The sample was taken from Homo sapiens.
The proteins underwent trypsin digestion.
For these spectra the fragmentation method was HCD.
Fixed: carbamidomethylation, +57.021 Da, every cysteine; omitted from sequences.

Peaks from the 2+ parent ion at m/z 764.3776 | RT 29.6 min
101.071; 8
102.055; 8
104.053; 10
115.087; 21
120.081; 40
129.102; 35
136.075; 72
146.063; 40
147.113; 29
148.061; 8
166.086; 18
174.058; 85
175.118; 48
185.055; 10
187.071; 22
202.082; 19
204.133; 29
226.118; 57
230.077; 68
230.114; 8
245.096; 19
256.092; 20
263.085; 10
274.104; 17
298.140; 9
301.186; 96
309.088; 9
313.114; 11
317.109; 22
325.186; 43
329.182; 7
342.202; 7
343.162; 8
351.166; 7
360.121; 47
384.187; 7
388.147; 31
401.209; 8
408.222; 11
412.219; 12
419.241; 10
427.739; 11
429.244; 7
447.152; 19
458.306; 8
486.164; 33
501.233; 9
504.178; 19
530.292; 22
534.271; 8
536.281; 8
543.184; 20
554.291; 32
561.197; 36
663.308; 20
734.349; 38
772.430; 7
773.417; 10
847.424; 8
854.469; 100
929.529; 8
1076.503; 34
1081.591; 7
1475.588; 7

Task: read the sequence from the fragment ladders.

Precursor m/z = 764.3776, charge = 2+, neutral mass = 1526.741 Da.

y ladder from the C-terminus, baseline water + proton = 19.018:
y1 147.113: +128.095 = K
y2 204.133: +57.020 = G
y3 301.186: +97.053 = P
y4 429.244: +128.058 = Q
y5 530.292: +101.048 = T
y(n) 854.469: +324.177 = a gap that this step does not resolve
y(n) 1081.591: +227.122 = a gap that fits A + R, or L/I + N, or Q + V (order open)
Going from the last y ion to the whole peptide (MH+): 446.16 = a gap that this step does not resolve

The b ions, taken from the N-terminus, build up from a proton (1.007):
b1 174.058: +173.051 = M with the terminal +42.01
b2 245.096: +71.038 = A
b3 360.121: +115.025 = D
b4 447.152: +87.031 = S
b5 504.178: +57.026 = G
b6 561.197: +57.019 = G

Given the precursor mass, the b ion at 561.197 and the y ion at 854.469 break bonds that are 113.09 apart: L/I

So far the sequence reads [+42.0106]-MADSGGL{324.177}TQPGK, with masses in place of the unread parts. Any L could be I.

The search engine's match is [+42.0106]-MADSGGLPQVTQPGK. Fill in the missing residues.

324.177 Da is PQV, whose residues add up to 324.180.
Calculated mass 1526.740 Da; observed 1526.741 Da.

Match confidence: very high
Labelled peaks: 147.113 = y1 +K; 204.133 = y2 +G; 301.186 = y3 +P; 429.244 = y4 +Q; 530.292 = y5 +T; 854.469 = y8 +PQV; 427.739 = y8 2+; 1081.591 = y11 +GGL; 174.058 = b1 +[+42.0106]-M; 245.096 = b2 +A; 360.121 = b3 +D; 447.152 = b4 +S; 504.178 = b5 +G; 561.197 = b6 +G; 129.102 = y1-H2O; 412.219 = y4-NH3; 486.164 = b5-H2O; 543.184 = b6-H2O; 146.063 = a1; 187.071 = int(AD); 202.082 = int(SGG); 226.118 = int(PQ); 230.114 = int(TQ); 256.092 = int(ADS-H2O); 274.104 = int(ADS); 317.109 = int(DSGG); 325.186 = int(PQV); 329.182 = int(QVT); 384.187 = int(TQPG); 554.291 = int(PQVTQ); 101.071 = imm(Q); 104.053 = imm(M)